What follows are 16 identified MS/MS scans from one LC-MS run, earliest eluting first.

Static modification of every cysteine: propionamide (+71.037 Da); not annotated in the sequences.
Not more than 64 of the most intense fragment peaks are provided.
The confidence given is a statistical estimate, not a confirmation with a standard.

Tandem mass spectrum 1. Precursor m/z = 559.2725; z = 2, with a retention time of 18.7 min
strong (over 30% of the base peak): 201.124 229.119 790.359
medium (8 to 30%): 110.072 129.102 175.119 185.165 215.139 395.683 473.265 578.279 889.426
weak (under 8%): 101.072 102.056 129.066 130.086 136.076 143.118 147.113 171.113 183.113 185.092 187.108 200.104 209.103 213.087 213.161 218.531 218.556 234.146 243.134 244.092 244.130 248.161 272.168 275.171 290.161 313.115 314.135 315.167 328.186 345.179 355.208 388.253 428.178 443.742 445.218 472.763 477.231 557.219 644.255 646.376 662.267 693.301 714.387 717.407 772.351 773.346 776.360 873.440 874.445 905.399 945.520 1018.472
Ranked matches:
#1 VEVPDTNESK [very strong, 99%]
Ion assignments: 102.056 Imm-E; 129.102 y1-H2O; 130.086 y1-NH3; 147.113 y1; 185.092 PD-CO internal; 201.124 a2; 213.087 PD internal; 229.119 b2; 234.146 y2; 244.092 NE internal; 314.135 PDT internal; 328.186 b3; 345.179 y3-H2O; 395.683 y7^2+; 428.178 PDTN internal; 445.218 y8^2+; 477.231 y4; 557.219 PDTNE internal; 578.279 y5; 644.255 PDTNES internal; 693.301 y6; 772.351 y7-H2O; 790.359 y7; 889.426 y8; 1018.472 y9

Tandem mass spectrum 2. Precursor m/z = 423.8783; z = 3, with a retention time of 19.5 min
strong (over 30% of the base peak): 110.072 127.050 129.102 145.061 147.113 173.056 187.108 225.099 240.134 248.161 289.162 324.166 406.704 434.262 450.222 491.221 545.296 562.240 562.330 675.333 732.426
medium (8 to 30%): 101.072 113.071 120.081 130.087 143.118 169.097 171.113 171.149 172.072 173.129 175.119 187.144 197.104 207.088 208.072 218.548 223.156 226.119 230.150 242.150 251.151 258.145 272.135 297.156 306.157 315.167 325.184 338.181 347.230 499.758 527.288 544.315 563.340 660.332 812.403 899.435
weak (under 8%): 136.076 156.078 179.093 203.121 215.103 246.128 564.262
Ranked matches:
#1 GDVVSHIASDNR [very strong, 99%]
Ion assignments: 110.072 Imm-H; 145.061 a2; 173.056 b2; 175.119 y1; 272.135 y2-NH3; 289.162 y2; 306.157 VSH-H2O internal; 324.166 VSH internal; 338.181 y6^2+; 406.704 y7^2+; 450.222 y8^2+; 491.221 y4; 499.758 y9^2+; 812.403 y7; 899.435 y8

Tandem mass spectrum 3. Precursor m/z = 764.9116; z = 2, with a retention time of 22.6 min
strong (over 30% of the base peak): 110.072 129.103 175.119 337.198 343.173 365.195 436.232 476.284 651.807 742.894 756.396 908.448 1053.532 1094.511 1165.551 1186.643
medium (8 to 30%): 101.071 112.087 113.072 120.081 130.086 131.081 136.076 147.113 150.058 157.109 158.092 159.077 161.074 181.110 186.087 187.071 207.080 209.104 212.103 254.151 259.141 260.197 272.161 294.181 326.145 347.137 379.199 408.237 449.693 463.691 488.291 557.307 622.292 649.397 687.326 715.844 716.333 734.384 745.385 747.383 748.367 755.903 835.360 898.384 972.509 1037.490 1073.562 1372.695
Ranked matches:
#1 RADITPANVDTVTR [strong, 90%]
Ion assignments: 112.087 Imm-R-NH3; 157.109 y1-H2O; 158.092 y1-NH3; 175.119 y1; 259.141 y2-NH3; 326.145 b3-NH3; 343.173 b3; 476.284 y4; 557.307 b5; 755.903 precursor-H2O^2+; 756.396 precursor-NH3^2+; 972.509 y9; 1053.532 b10; 1073.562 y10; 1186.643 y11; 1372.695 y13

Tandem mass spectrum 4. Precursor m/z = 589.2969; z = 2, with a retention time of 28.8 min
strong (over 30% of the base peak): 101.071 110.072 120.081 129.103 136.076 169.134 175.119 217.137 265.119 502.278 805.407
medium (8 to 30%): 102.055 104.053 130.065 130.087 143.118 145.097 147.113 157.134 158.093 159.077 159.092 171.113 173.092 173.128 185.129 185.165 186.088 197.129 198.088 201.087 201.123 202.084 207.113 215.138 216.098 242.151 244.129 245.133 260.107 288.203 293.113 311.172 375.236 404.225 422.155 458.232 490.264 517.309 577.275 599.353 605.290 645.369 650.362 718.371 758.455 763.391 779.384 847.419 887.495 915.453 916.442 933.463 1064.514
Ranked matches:
#1 IMQSIDDSLR [very strong, 99%]
Ion assignments: 101.071 Imm-Q; 104.053 Imm-M; 158.093 y1-NH3; 175.119 y1; 217.137 a2; 245.133 b2; 288.203 y2; 375.236 y3; 458.232 y8-H2O^2+; 490.264 y4; 605.290 y5; 718.371 y6; 805.407 y7; 915.453 y8-H2O; 916.442 y8-NH3; 933.463 y8; 1064.514 y9

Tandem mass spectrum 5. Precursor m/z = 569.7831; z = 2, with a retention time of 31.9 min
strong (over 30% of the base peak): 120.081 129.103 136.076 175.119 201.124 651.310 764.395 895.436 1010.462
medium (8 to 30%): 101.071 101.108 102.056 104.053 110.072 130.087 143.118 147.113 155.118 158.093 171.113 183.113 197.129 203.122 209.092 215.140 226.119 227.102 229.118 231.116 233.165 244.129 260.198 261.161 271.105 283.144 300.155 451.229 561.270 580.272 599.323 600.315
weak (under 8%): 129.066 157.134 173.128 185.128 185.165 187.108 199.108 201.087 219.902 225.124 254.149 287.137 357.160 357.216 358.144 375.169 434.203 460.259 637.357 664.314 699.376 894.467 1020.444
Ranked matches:
#1 KDMLAEFER [very strong, 99%]
Ion assignments: 101.108 a1; 102.056 Imm-E; 104.053 Imm-M; 120.081 Imm-F; 157.134 LA-CO internal; 158.093 y1-NH3; 175.119 y1; 185.128 LA internal; 201.087 AE internal; 226.119 b2-H2O; 227.102 b2-NH3; 244.129 b2; 287.137 y2-NH3; 357.160 b3-H2O; 358.144 b3-NH3; 375.169 b3; 434.203 y3-NH3; 451.229 y3; 561.270 precursor-NH3^2+; 580.272 y4; 651.310 y5; 764.395 y6; 895.436 y7; 1010.462 y8

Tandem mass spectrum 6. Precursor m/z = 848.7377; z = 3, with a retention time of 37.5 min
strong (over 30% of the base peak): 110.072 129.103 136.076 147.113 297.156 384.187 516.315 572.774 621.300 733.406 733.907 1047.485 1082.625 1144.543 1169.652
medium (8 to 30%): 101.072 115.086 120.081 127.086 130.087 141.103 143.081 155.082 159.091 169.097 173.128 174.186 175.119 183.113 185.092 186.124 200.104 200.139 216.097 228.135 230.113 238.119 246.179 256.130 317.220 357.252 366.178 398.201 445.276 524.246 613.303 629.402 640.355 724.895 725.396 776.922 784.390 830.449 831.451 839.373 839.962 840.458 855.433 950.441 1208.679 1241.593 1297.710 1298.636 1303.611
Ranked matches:
#1 GITHFDLANNYGPPPGAAEENFGR [strong, 90%]
Ion assignments: 110.072 Imm-H; 120.081 Imm-F; 136.076 Imm-Y; 175.119 y1; 200.104 GAA internal; 297.156 PGAA internal; 524.246 y10^2+; 572.774 y11^2+; 621.300 y12^2+; 784.390 b7; 855.433 b8; 950.441 y9; 1047.485 y10; 1144.543 y11; 1241.593 y12; 1303.611 b12
Probably mixed in: AASPAQSPDQLIAQAVK (2+, m/z 847.96): 143.081 b2; 147.113 y1; 230.113 b3; 246.179 y2; 317.220 y3; 398.201 b5; 445.276 y4; 516.315 y5; 629.402 y6; 1082.625 y10; 1169.652 y11; 1297.710 y12

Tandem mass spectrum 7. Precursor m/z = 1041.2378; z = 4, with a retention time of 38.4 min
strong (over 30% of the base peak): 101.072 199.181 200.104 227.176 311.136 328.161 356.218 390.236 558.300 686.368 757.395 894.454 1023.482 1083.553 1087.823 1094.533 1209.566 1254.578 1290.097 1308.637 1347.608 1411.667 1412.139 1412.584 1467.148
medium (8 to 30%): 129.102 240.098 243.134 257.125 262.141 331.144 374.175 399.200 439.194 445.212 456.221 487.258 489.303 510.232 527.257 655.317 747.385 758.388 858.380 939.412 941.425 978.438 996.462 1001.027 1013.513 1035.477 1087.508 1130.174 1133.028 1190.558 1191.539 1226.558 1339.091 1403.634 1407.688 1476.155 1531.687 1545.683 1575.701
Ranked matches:
#1 LLEMAQAQQAQQGADAGADNAAQKDDDVVDAEFEEVKDK [very strong, 99%]
Ion assignments: 101.072 Imm-Q; 129.102 y1-H2O; 199.181 a2; 200.104 AQ internal; 227.176 b2; 243.134 LE internal; 257.125 QQ internal; 262.141 y2; 328.161 QAQ internal; 331.144 MAQ internal; 356.218 b3; 374.175 LEM internal; 390.236 y3; 399.200 AQAQ internal; 445.212 LEMA internal; 456.221 QAQQ internal; 487.258 b4; 489.303 y4; 558.300 b5; 686.368 b6; 747.385 y6; 757.395 b7; 894.454 y7; 941.425 y27^3+; 1013.513 b9; 1094.533 y9; 1133.028 y20^2+; 1190.558 y21^2+; 1191.539 y10-H2O; 1209.566 y10; 1254.578 y23^2+; 1290.097 y24^2+; 1308.637 y11; 1339.091 y25-NH3^2+; 1347.608 y25^2+; 1407.688 y12; 1467.148 y28-NH3^2+

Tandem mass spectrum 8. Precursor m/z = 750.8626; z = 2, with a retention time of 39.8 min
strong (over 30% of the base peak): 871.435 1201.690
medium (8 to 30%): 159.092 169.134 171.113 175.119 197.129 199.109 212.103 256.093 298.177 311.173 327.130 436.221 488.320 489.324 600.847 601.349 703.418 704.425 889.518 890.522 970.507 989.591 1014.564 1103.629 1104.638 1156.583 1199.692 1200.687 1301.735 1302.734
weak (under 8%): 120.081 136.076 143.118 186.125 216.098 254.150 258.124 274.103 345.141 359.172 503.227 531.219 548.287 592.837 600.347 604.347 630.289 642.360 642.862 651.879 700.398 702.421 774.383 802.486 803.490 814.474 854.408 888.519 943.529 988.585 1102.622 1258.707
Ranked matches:
#1 GDTAWVPPEMIER [very strong, 99%]
Ion assignments: 159.092 Imm-W; 175.119 y1; 256.093 b3-H2O; 274.103 b3; 327.130 b4-H2O; 345.141 b4; 359.172 TAW internal; 436.221 y7^2+; 503.227 a5; 531.219 b5; 548.287 y4; 630.289 b6; 774.383 y6; 854.408 y7-NH3; 871.435 y7; 970.507 y8; 1156.583 y9

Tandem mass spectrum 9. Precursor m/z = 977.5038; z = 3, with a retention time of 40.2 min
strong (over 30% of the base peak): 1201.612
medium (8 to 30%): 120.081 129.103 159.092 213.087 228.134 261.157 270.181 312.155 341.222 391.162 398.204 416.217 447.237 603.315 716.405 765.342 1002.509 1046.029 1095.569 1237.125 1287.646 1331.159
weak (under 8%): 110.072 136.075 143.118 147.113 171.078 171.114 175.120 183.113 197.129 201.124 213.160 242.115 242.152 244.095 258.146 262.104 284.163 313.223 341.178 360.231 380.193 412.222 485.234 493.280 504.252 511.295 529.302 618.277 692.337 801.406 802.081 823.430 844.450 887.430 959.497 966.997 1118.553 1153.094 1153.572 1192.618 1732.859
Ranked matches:
#1 VGISTAPDVSASLSSGINRPLSESSAWNK [very strong, 99%]
Ion assignments: 129.103 a2; 143.118 GI-CO internal; 147.113 y1; 159.092 Imm-W; 171.114 GI internal; 183.113 IS-H2O internal; 201.124 IS internal; 213.087 PD internal; 228.134 IN internal; 258.146 GIS internal; 261.157 y2; 270.181 b3; 312.155 PDV internal; 447.237 y3; 511.295 b6-H2O; 529.302 b6; 692.337 y6; 823.430 y15^2+; 966.997 y18^2+; 1002.509 y19^2+; 1046.029 y20^2+; 1095.569 y21^2+; 1118.553 y10; 1153.094 y22^2+; 1192.618 y23-H2O^2+; 1201.612 y23^2+; 1237.125 y24^2+; 1287.646 y25^2+; 1331.159 y26^2+; 1732.859 y16

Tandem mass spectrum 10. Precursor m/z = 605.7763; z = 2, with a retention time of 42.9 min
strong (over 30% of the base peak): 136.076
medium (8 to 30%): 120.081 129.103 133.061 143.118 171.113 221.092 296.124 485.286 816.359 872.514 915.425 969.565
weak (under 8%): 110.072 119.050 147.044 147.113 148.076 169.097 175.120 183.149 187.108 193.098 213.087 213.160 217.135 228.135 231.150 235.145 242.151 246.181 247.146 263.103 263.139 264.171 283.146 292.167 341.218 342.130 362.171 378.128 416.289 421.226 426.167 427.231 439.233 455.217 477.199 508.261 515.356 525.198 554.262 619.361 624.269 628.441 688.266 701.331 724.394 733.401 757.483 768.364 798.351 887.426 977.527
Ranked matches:
#1 KYFDFDVYGG [very strong, 99%]
Ion assignments: 120.081 Imm-F; 133.061 y2; 136.076 Imm-Y; 193.098 YG-CO internal; 221.092 YG internal; 235.145 VY-CO internal; 263.103 FD internal; 263.139 VY internal; 264.171 a2; 292.167 b2; 296.124 y3; 362.171 FDV internal; 378.128 DFD internal; 421.226 b3-H2O; 426.167 YFD internal; 439.233 b3; 477.199 DFDV internal; 525.198 FDFD internal; 554.262 b4; 701.331 b5; 798.351 b6-H2O; 816.359 b6; 887.426 a7; 915.425 b7
Probably mixed in: GLAPDEIVGLVK (2+, m/z 605.86): 147.113 y1; 171.113 b2; 242.151 b3; 246.181 y2; 416.289 y4; 515.356 y5; 628.441 y6; 757.483 y7; 872.514 y8; 969.565 y9

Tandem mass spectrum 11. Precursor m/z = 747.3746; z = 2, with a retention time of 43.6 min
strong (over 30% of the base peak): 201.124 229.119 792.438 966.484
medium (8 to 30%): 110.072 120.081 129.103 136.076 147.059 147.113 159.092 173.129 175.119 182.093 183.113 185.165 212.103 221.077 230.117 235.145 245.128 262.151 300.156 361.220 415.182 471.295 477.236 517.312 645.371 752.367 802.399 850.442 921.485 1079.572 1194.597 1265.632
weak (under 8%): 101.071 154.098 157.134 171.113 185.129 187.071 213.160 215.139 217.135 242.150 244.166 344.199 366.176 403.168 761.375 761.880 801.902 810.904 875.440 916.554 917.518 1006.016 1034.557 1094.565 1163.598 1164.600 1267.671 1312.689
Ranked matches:
#1 DLADLCFQGVVSR [very strong, 99%]
Ion assignments: 101.071 Imm-Q; 120.081 Imm-F; 157.134 LA-CO internal; 175.119 y1; 185.129 LA internal; 187.071 AD internal; 201.124 a2; 229.119 b2; 245.128 y2-NH3; 262.151 y2; 300.156 b3; 361.220 y3; 403.168 DLC internal; 415.182 b4; 517.312 y5; 645.371 y6; 792.438 y7; 966.484 y8; 1079.572 y9; 1194.597 y10; 1265.632 y11

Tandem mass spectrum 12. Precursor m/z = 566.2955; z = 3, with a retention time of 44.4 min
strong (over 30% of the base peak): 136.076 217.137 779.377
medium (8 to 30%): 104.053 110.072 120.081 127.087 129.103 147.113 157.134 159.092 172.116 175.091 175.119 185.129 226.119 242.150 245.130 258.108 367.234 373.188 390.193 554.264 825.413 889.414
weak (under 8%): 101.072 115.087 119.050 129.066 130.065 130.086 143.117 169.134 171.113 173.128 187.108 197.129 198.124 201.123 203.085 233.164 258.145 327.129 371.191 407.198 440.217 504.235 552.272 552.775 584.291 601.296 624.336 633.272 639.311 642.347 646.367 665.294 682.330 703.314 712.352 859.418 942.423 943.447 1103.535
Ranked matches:
#1 ALIQESIYPQFMEK [very strong, 99%]
Ion assignments: 101.072 Imm-Q; 104.053 Imm-M; 120.081 Imm-F; 129.103 y1-H2O; 130.086 y1-NH3; 136.076 Imm-Y; 147.113 y1; 157.134 a2; 173.128 SI-CO internal; 185.129 b2; 198.124 PQ-CO internal; 201.123 SI internal; 226.119 PQ internal; 242.150 IQ internal; 258.108 QE internal; 258.145 y2-H2O; 371.191 IQE internal; 373.188 PQF internal; 390.193 y6^2+; 407.198 y3; 554.264 y4; 624.336 b6-H2O; 633.272 PQFME internal; 642.347 b6; 665.294 y5-NH3; 682.330 y5; 779.377 y6

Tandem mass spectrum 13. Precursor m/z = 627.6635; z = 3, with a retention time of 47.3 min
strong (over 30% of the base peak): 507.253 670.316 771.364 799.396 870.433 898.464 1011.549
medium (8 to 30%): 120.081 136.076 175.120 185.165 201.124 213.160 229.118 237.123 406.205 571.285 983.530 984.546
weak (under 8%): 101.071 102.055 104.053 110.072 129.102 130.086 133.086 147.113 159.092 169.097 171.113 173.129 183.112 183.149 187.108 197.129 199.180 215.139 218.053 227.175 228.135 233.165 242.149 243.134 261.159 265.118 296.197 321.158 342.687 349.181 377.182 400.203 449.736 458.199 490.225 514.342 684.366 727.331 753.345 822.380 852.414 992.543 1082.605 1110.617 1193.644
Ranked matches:
#1 RDGEILDVVVTYTASSR [strong, 90%]
Ion assignments: 102.055 Imm-E; 136.076 Imm-Y; 175.120 y1; 342.687 b6^2+; 349.181 y3; 400.203 b7^2+; 449.736 b8^2+; 458.199 b4; 571.285 b5; 684.366 b6; 799.396 b7; 898.464 b8; 983.530 y9; 1082.605 y10

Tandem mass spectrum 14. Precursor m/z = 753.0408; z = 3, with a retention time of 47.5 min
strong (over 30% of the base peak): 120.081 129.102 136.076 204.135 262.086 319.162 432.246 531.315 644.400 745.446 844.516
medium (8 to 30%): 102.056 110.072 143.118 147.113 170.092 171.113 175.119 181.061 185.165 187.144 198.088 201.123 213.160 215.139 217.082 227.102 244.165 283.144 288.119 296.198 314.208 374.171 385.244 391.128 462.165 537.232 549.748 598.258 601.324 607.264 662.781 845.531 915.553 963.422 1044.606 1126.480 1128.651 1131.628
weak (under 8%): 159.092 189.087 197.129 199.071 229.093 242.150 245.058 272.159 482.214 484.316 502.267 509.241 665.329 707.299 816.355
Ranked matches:
#1 NM(ox)EAKPEFYSEAVTLVIDGK [very strong, 99%]
Ion assignments: 102.056 Imm-E; 120.081 Imm-F; 129.102 y1-H2O; 136.076 Imm-Y; 143.118 AV-CO internal; 147.113 y1; 171.113 AV internal; 185.165 LV-CO internal; 187.144 TL-CO internal; 189.087 SE-CO internal; 197.129 TL-H2O internal; 198.088 b2-CH4SO; 199.071 SE-H2O internal; 201.123 VT internal; 204.135 y2; 213.160 LV internal; 215.139 TL internal; 217.082 SE internal; 227.102 PE internal; 245.058 b2-NH3; 262.086 b2; 272.159 AVT internal; 288.119 SEA internal; 296.198 VTL-H2O internal; 314.208 VTL internal; 319.162 y3; 374.171 PEF internal; 385.244 AVTL internal; 391.128 b3; 432.246 y4; 462.165 b4; 482.214 b8^2+; 502.267 KPEF internal; 531.315 y5; 537.232 PEFY internal; 598.258 b10-H2O^2+; 607.264 b10^2+; 644.400 y6; 662.781 b11-H2O^2+; 707.299 b12^2+; 745.446 y7; 816.355 b7; 844.516 y8; 915.553 y9; 963.422 b8; 1126.480 b9; 1131.628 y11

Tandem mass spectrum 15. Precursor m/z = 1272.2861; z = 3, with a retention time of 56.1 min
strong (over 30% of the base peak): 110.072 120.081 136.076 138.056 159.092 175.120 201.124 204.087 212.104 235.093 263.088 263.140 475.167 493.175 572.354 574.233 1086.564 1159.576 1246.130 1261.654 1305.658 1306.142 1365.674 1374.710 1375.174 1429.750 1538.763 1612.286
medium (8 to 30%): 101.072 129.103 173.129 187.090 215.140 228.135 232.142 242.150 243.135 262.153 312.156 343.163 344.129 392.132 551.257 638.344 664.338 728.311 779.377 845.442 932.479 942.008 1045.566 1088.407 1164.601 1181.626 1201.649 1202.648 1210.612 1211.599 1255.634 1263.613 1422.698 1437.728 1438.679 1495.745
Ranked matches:
#1 MMETVFSELQQAEQLFAHHQPAPYQSVDVLGAGR [strong, 90%]
Ion assignments: 101.072 Imm-Q; 110.072 Imm-H; 120.081 Imm-F; 136.076 Imm-Y; 173.129 TV-CO internal; 175.120 y1; 201.124 TV internal; 215.140 EL-CO internal; 232.142 y2; 235.093 a2; 242.150 LQ internal; 243.135 EL internal; 263.088 b2; 392.132 b3; 475.167 b4-H2O; 493.175 b4; 572.354 y6; 574.233 b5-H2O; 1164.601 y11; 1210.612 y22^2+; 1246.130 y23^2+; 1261.654 y12; 1365.674 y25-NH3^2+; 1429.750 y14; 1538.763 y28^2+; 1612.286 y29^2+

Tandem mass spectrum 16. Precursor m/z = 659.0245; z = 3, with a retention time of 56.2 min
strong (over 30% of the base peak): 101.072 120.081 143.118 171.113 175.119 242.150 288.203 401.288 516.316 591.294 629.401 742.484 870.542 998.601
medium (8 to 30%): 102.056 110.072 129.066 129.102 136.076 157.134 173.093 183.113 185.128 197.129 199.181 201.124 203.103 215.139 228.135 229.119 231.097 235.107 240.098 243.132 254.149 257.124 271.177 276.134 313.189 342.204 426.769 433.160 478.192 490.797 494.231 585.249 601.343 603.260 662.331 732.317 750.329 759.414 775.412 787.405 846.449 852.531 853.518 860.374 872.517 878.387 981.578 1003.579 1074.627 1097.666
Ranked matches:
#1 VATESDFQVQQLLDILR [very strong, 99%]
Ion assignments: 101.072 Imm-Q; 102.056 Imm-E; 120.081 Imm-F; 143.118 a2; 171.113 b2; 173.093 AT internal; 175.119 y1; 201.124 LD-CO internal; 203.103 TE-CO internal; 228.135 QV internal; 229.119 LD internal; 231.097 TE internal; 242.150 QL internal; 254.149 b3-H2O; 257.124 QQ internal; 271.177 y2-NH3; 276.134 FQ internal; 288.203 y2; 342.204 LLD internal; 401.288 y3; 426.769 y7-H2O^2+; 433.160 TESD internal; 478.192 SDFQ internal; 490.797 y8-H2O^2+; 516.316 y4; 585.249 b6-H2O; 603.260 b6; 629.401 y5; 732.317 b7-H2O; 742.484 y6; 750.329 b7; 852.531 y7-H2O; 853.518 y7-NH3; 860.374 b8-H2O; 870.542 y7; 878.387 b8; 981.578 y8-NH3; 998.601 y8; 1097.666 y9
Probably mixed in: NNMGNTLLEAAALAGMDLR (3+, m/z 659.00): 591.294 y5; 662.331 y6; 775.412 y7; 846.449 y8

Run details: Digestion was done with trypsin. Data acquired on Q Exactive.